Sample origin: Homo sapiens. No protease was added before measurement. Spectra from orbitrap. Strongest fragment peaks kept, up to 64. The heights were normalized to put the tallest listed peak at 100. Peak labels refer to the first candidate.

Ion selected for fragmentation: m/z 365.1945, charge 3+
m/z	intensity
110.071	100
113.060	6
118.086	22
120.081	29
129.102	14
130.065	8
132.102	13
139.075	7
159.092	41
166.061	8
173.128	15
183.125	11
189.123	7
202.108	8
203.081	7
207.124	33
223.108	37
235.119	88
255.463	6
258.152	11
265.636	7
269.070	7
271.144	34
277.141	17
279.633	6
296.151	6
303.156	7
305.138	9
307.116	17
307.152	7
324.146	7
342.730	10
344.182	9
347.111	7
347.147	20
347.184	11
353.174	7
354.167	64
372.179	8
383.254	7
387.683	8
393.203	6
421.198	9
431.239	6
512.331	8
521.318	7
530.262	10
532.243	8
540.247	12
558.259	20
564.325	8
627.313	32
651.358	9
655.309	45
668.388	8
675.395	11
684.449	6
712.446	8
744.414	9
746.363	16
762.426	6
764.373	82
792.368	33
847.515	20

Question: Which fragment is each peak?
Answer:
118.086 y1
189.123 y2
235.119 b2
372.179 b3
558.259 b4
279.633 b4^2
655.309 b5
792.368 b6
354.167 b3-H2O
540.247 b4-H2O
387.683 b6-H2O^2
207.124 a2
344.182 a3
530.262 a4
627.313 a5
764.373 a6
296.151 internal HW-CO
324.146 internal HW
421.198 internal PHW
110.071 immonium H
159.092 immonium W

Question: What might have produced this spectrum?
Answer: HPHWPHLAV
Match confidence: 99%

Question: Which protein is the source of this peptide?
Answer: Regulatory-associated protein of mTOR (RPTOR, Q8N122), residues 1310 to 1318.